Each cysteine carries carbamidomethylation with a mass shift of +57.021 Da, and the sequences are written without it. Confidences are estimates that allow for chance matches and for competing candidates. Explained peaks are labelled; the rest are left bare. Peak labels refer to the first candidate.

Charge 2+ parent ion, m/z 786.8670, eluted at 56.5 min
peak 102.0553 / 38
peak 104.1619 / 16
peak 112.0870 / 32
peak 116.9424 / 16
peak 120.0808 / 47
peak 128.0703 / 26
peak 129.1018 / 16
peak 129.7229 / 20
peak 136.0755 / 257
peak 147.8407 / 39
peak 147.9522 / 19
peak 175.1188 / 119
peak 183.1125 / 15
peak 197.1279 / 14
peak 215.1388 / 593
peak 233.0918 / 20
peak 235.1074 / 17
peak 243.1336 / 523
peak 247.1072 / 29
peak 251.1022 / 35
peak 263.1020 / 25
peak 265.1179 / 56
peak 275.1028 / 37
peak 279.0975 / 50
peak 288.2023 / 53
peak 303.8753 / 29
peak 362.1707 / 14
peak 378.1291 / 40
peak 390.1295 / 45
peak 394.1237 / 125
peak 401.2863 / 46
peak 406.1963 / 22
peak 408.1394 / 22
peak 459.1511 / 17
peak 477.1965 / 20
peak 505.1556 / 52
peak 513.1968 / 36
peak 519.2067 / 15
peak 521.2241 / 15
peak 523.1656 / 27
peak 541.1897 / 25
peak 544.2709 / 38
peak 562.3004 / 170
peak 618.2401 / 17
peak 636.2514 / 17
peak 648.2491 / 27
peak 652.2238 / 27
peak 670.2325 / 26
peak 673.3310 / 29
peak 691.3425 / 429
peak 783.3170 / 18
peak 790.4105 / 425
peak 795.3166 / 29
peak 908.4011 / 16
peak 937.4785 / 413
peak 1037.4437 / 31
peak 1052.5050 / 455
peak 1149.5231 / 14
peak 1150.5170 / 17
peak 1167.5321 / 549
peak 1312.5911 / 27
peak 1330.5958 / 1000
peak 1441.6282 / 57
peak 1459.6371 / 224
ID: unassigned
Measured neutral mass: 1571.719 Da

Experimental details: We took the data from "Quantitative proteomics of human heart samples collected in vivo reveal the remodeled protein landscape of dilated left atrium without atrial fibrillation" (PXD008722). The specimen is from Homo sapiens. Recorded for this sample: material: right atrium biopsy; clinical group: mitral valve regurgitation; fraction: 9. Proteolysis was carried out with trypsin. Mass spectrometer Q Exactive, fragmentation HCD.